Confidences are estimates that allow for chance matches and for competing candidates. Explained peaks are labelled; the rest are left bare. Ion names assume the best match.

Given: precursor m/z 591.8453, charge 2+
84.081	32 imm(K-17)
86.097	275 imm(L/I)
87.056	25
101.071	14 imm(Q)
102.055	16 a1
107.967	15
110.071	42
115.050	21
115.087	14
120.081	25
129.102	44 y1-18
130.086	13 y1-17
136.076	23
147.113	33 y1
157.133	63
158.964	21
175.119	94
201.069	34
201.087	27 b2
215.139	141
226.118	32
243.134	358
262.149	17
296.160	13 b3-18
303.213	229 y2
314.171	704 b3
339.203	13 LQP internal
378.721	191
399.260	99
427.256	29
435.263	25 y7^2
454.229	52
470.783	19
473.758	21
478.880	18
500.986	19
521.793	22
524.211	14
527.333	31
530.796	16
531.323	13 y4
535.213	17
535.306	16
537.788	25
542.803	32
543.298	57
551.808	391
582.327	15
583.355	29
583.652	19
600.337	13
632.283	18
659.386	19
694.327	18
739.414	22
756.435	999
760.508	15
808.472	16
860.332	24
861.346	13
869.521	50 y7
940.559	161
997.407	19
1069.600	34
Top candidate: EALQPLIN[+0.9840]RK
How sure: 0.75
Lower-ranked matches: none found
Precursor neutral mass: 1181.676 Da

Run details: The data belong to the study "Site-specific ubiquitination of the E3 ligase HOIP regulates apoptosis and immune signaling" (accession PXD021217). The sample derives from Homo sapiens. Linear TUBE pulldown from HEK293T lysates, SDS-PAGE with silver staining, HOIP band and above excised, in-gel trypsin digestion; nanoLC C18 1 h gradient on Q Exactive Plus, data-dependent top12 HCD. Experimental condition: strain: HEK293T; material: cells; extract: GST-linear TUBE pulldown, in-gel tryptic digest. The protease here was trypsin. Fragmentation mode: HCD.